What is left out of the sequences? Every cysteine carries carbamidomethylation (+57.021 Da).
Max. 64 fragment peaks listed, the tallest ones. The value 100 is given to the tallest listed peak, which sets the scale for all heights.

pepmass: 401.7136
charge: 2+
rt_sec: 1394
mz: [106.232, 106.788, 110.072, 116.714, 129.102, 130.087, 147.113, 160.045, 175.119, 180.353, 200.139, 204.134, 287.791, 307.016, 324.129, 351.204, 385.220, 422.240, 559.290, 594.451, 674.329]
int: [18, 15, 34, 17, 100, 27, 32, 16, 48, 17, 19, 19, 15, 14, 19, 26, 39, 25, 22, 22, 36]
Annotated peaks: 147.113 (y1), 204.134 (y2), 351.204 (y3), 422.240 (y4), 674.329 (y6), 129.102 (y1-18), 130.087 (y1-17), 324.129 (int(DHA)), 110.072 (imm(H))
Leading candidate: KDHAFGK, probability 99%
Mods: none
Monoisotopic mass: 801.4133 Da
Mass error: -0.9 ppm
Species: Homo sapiens
Neutral mass: 801.413 Da

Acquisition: Enzymatic digestion was performed using trypsin. The instrument was Q Exactive, and the fragmentation method was HCD.